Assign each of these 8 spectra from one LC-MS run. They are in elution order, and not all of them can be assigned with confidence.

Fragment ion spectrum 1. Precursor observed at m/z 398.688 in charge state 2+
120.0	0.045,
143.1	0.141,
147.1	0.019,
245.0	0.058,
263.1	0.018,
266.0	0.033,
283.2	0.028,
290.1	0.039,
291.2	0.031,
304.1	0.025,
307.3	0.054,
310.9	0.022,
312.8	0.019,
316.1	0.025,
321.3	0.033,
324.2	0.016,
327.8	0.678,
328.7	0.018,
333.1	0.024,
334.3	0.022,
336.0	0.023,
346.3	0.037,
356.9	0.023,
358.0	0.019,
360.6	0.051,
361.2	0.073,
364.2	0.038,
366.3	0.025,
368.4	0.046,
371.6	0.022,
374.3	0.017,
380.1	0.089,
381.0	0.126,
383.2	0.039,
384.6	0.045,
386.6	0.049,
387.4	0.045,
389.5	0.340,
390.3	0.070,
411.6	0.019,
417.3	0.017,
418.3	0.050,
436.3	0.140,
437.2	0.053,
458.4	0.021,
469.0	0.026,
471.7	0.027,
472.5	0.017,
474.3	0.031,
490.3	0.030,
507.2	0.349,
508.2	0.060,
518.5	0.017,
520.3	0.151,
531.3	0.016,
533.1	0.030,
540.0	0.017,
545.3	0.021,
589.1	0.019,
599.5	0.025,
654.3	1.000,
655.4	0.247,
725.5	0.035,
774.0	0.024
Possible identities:
  AAFAEC[+57.0215]K	0.95
Chemical formula: C34H53N9O11S
Explained intensity: 65%
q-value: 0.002
Species: Trypanosoma brucei
Stretches of unproven order: C6-K7
What each peak is: immonium F (120.0), b2 (143.1), y2 (307.3), y5++ (327.8), b4 (361.2), precursor-H2O++ (389.5), y3 (436.3), y3 iso1 (437.2), y4 (507.2), y4 iso1 (508.2), y5 (654.3), y5 iso1 (655.4), y6 (725.5)

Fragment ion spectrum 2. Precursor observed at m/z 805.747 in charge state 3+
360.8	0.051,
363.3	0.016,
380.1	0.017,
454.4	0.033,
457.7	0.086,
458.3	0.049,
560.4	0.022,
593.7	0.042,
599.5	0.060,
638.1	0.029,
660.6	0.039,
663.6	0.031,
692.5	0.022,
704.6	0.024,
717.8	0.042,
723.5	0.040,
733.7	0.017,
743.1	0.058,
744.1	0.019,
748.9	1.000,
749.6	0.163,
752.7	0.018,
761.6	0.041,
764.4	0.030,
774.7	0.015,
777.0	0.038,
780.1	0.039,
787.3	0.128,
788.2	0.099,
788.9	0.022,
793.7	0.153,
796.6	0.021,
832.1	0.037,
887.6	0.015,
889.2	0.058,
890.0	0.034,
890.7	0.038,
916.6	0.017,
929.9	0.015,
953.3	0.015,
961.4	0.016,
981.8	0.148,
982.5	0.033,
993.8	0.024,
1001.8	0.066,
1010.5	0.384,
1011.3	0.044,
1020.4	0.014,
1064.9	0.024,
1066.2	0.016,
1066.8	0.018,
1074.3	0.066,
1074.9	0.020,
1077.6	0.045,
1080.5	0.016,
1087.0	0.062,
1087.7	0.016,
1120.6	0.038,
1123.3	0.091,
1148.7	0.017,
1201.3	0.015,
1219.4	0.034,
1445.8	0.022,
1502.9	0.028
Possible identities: unidentified

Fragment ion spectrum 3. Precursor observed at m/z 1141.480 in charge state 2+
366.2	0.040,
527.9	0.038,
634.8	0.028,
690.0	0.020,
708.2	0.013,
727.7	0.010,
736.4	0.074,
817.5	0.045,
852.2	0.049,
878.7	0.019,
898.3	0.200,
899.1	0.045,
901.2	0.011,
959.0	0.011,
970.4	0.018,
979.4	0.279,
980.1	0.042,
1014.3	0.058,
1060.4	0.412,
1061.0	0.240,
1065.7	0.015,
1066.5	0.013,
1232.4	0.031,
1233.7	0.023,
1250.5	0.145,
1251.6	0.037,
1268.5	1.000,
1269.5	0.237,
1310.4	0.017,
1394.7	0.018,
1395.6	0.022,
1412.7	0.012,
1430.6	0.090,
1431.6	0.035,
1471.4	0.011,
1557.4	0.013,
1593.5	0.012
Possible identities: none found

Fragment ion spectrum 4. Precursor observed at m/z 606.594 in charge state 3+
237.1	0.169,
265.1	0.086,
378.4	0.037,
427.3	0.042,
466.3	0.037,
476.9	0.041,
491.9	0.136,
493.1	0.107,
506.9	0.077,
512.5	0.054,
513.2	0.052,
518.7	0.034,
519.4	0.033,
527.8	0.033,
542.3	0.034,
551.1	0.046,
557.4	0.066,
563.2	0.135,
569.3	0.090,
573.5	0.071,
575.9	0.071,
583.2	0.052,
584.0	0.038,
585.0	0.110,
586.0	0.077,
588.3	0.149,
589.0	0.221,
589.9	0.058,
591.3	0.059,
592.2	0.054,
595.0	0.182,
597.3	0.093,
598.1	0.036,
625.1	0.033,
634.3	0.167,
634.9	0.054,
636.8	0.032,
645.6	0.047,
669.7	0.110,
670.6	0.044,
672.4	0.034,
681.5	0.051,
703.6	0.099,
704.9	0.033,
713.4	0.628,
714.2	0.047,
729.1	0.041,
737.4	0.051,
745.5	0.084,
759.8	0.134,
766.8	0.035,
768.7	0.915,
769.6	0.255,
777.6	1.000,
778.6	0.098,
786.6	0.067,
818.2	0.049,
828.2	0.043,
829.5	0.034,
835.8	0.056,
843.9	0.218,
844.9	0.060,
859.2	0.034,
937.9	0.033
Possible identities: unassigned

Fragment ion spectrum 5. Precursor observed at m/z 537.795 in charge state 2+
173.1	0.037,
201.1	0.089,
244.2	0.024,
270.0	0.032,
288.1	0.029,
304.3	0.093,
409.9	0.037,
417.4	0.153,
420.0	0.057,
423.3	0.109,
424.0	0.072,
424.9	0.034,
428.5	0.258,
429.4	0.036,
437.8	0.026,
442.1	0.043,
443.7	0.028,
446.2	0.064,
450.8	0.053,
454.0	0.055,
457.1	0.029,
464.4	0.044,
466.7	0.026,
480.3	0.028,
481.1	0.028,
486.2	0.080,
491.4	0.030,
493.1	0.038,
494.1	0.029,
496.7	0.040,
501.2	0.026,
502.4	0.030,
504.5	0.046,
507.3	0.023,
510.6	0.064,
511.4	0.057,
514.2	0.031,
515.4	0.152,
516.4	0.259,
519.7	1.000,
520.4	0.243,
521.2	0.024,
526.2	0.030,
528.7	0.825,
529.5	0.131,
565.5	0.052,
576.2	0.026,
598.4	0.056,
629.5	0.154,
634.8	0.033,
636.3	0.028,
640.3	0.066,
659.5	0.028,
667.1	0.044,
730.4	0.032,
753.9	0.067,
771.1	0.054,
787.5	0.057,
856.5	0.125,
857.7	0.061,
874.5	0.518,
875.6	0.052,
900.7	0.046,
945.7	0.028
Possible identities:
  AESGTLVIER	0.99
Chemical formula: C45H79N13O17
Explained intensity: 43%
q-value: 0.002
Species: Trypanosoma brucei
Stretches of unproven order: A1-E2
What each peak is: a2 (173.1), b2 (201.1), b3-H2O (270.0), b3 (288.1), y2 (304.3), y3 (417.4), b5 (446.2), y4 (516.4), precursor-H2O++ (528.7), y5 (629.5), b7-H2O (640.3), y6 (730.4), y7 (787.5), y8-H2O (856.5), y8 (874.5), y8 iso1 (875.6), b9 (900.7)

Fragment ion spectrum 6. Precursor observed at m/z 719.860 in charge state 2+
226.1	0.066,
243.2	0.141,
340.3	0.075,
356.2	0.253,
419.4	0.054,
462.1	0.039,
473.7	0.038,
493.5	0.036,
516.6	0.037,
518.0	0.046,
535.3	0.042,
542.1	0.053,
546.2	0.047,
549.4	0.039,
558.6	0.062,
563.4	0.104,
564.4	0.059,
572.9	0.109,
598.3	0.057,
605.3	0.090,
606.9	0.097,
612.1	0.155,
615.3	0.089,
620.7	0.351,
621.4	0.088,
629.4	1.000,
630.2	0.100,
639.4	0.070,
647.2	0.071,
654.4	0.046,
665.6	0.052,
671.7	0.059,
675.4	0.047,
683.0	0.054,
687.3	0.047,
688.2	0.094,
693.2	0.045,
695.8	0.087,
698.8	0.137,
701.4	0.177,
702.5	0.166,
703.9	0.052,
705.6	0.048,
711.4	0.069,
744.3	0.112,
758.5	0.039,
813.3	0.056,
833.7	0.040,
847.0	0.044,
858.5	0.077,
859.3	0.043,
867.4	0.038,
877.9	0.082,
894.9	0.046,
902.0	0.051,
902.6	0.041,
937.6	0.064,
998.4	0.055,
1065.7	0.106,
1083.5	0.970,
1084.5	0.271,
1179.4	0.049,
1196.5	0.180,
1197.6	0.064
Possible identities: unknown

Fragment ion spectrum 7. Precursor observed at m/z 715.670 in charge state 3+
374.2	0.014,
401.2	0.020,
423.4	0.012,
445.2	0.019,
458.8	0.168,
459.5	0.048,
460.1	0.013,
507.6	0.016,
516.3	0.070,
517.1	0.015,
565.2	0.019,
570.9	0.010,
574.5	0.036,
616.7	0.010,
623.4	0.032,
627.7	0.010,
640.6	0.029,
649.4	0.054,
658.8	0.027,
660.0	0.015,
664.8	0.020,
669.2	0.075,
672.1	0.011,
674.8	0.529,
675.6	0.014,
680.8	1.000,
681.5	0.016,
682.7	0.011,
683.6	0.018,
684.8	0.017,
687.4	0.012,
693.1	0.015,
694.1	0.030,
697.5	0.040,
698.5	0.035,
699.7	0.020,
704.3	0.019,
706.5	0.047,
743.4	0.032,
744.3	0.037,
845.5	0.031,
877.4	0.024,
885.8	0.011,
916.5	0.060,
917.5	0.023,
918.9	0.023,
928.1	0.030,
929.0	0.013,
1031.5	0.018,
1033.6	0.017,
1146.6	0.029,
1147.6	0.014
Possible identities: no reliable match

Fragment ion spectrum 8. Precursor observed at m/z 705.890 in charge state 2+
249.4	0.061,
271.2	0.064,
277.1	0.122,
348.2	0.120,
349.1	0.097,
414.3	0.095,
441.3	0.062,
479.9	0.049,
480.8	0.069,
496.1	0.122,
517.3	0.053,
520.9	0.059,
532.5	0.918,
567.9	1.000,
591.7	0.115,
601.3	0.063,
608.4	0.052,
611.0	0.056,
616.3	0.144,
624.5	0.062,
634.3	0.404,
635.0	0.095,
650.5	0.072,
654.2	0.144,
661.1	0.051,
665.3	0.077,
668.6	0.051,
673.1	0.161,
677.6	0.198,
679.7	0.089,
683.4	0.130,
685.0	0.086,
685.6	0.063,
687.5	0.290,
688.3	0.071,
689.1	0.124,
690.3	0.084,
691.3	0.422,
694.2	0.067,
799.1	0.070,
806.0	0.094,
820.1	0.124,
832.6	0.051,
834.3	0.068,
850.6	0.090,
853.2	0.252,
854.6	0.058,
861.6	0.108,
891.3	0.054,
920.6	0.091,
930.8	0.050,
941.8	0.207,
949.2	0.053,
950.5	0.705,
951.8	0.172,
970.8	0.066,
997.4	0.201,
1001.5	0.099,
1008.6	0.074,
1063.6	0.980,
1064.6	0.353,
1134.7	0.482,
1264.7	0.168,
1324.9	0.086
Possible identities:
  LYAPLYEFPAVK	0.90
Chemical formula: C71H103N13O17
Explained intensity: 42%
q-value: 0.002
Species: Trypanosoma brucei
Stretches of unproven order: L1-Y2, P4-E7, P9-V11
What each peak is: b2 (277.1), b3 (348.2), y4 (414.3), y9++ (532.5), y10++ (567.9), b7-H2O (832.6), b7 (850.6), b8 (997.4), y9 (1063.6), y9 iso1 (1064.6), y10 (1134.7), b11 (1264.7)

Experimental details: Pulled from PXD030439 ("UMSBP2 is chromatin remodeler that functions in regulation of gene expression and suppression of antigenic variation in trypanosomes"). This sample is of Trypanosoma brucei origin. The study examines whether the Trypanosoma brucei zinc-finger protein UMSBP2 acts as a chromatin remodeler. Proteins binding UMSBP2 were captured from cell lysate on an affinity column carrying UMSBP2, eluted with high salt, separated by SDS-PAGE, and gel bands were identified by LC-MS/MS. Protease: trypsin. Instrument: LTQ Orbitrap, CID. Expect fragment mass errors of up to 0.5 m/z.